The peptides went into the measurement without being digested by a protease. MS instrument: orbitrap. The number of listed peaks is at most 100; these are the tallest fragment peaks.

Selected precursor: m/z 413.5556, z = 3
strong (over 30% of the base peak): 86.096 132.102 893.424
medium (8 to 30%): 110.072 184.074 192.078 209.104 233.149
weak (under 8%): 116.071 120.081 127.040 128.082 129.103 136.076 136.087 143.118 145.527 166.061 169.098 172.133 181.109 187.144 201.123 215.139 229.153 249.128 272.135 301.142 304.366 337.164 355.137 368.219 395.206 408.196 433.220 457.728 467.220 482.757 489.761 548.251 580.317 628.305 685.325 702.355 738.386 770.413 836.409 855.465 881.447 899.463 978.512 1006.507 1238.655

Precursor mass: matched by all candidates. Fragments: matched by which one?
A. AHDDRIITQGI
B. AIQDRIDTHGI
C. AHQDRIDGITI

The answer is C.

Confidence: confident, 99%
Labelled peaks:
y1 +I 132.10
y2 +T 233.15
b2 +AH 209.10
b3 +Q 337.16
b7 836.41
b8 +G 893.42
b9 +I 1006.51
y2-H2O 215.14
a2 181.11
a9 978.51
p 1238.66
internal-DR 272.14
imm(L/I) 86.10
imm(H) 110.07